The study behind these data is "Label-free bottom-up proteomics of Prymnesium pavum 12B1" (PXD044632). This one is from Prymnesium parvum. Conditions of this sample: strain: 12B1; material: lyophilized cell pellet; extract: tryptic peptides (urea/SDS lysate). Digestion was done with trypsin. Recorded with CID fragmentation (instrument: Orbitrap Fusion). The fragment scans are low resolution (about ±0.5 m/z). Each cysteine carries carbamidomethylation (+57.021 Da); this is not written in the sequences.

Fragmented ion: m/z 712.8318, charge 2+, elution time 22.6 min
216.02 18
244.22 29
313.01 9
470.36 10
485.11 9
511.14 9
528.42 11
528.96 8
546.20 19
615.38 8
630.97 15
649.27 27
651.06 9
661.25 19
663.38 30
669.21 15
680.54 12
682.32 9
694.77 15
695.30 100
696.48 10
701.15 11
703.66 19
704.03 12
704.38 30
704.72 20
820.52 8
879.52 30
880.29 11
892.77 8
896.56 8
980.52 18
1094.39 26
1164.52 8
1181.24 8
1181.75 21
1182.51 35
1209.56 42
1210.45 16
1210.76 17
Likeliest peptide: SKDNTSESFNAPK (confidence 0.99)
Modified residues: none | Explained intensity: 40% | Bond coverage: 6 of 12 | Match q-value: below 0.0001 | From protein: TolA protein (AB1Y20_022937, A0AB34JES2) | Observed mass: 1423.649 Da | Residues whose order the peaks leave open: S1-K2, S6-E7, S8-A11, P12-K13
Peak annotations:
216.02 18 b2
244.22 29 y2
313.01 9 b3-H2O
470.36 10 unknown
485.11 9 unknown
511.14 9 unknown
528.42 11 b5-H2O
528.96 8 unknown
546.20 19 b5
615.38 8 b6-H2O
630.97 15 unknown
649.27 27 unknown
651.06 9 unknown
661.25 19 unknown
663.38 30 y6
669.21 15 unknown
680.54 12 unknown
682.32 9 unknown
694.77 15 unknown
695.30 100 unknown
696.48 10 unknown
701.15 11 unknown
703.66 19 unknown
704.03 12 p-H2O++
704.38 30 unknown
704.72 20 unknown
820.52 8 unknown
879.52 30 y8
880.29 11 unknown
892.77 8 unknown
896.56 8 unknown
980.52 18 y9
1094.39 26 y10
1164.52 8 b11-NH3
1181.24 8 unknown
1181.75 21 b11
1182.51 35 unknown
1209.56 42 y11
1210.45 16 y11 M+1
1210.76 17 unknown